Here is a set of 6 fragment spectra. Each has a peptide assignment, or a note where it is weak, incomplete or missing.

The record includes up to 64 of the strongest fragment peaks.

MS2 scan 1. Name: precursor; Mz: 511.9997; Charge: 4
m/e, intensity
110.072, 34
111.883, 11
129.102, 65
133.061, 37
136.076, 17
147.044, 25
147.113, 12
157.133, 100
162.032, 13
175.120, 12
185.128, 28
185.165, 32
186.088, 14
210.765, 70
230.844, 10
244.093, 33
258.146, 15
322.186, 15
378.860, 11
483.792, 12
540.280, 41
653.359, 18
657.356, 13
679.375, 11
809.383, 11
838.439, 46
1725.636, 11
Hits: unidentified
Measured neutral mass: 2043.970 Da

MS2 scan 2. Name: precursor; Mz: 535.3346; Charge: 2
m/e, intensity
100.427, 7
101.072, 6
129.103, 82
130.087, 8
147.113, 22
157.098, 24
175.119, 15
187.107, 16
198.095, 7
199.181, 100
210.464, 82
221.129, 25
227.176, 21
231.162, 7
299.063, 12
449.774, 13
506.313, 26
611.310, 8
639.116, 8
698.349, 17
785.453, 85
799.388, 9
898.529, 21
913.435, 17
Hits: no reliable match
Measured neutral mass: 1068.655 Da

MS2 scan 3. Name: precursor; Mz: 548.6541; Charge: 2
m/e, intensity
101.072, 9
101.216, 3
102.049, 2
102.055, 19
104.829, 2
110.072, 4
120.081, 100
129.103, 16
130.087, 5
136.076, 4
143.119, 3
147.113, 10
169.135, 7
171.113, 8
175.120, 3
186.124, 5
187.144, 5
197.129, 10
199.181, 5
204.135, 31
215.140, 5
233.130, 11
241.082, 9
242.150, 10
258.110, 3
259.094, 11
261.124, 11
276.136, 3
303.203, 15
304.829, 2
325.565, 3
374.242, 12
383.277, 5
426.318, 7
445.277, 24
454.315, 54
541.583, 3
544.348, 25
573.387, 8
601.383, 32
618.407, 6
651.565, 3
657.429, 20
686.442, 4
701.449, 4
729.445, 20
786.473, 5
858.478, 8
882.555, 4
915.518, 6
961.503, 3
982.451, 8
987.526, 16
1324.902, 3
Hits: not identified
Measured neutral mass: 1095.294 Da

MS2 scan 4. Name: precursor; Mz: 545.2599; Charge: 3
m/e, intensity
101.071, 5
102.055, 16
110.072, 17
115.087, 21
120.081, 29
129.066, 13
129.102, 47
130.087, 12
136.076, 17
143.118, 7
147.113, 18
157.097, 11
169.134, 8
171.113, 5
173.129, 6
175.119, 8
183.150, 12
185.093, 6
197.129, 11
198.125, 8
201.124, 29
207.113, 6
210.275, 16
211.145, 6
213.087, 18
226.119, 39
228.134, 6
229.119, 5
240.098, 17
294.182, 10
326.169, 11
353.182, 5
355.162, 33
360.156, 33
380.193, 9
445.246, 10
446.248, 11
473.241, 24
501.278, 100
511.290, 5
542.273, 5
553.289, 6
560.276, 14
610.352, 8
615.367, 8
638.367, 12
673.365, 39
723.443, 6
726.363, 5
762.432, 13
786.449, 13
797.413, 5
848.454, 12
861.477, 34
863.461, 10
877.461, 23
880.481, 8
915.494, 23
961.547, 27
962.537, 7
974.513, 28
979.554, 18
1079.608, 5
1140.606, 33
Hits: unidentified
Measured neutral mass: 1632.758 Da

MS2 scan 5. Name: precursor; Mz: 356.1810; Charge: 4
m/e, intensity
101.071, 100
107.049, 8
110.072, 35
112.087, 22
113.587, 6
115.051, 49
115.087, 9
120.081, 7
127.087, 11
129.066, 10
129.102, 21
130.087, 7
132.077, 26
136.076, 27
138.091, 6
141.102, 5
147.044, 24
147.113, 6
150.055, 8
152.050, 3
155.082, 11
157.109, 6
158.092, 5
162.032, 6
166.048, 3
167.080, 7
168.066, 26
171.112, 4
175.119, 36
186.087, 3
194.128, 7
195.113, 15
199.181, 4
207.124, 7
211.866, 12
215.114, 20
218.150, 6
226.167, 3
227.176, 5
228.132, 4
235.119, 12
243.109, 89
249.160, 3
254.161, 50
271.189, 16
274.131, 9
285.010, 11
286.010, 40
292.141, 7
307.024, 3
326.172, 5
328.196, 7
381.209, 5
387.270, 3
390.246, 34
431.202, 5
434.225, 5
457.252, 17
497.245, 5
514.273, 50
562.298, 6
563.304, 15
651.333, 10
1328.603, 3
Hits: unknown
Measured neutral mass: 1420.695 Da

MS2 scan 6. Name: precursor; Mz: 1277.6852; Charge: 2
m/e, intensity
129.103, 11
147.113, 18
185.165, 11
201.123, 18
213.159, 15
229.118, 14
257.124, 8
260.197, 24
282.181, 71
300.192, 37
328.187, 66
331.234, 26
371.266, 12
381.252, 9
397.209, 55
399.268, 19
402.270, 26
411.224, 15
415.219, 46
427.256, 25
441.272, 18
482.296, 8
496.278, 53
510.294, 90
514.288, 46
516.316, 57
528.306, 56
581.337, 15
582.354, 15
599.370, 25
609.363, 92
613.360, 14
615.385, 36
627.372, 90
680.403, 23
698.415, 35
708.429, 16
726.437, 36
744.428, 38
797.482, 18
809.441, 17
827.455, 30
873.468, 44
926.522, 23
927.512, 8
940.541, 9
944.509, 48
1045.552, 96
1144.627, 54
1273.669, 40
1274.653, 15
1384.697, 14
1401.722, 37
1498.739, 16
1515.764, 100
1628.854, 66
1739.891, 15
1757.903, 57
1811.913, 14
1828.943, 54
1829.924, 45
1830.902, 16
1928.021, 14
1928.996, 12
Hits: {"AAETM[Oxidation]KITAPDLKELGIIDHMIK": "45%"}
Measured neutral mass: 2553.356 Da
Peaks accounted for: y1 (147.113) | y2 (260.197) | y4 (528.306) | y8 (926.522) | b14 (1515.764) | b15 (1628.854) | y1-H2O (129.103) | b14-NH3 (1498.739)

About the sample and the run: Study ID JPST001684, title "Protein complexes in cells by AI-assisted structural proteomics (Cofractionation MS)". Sample: Bacillus subtilis subsp. subtilis str. 168. The study maps protein–protein interactions in Bacillus subtilis by combining in-cell crosslinking MS, co-fractionation MS and AlphaFold-Multimer structure prediction. In this co-fractionation dataset, lysates of cells crosslinked in vivo with DSSO and of untreated cells (three replicates each) were separated by size exclusion chromatography and fractions analysed by label-free LC-MS/MS to compare co-elution profiles. Enzyme used for proteolysis: trypsin. Note that the instrument was Q Exactive.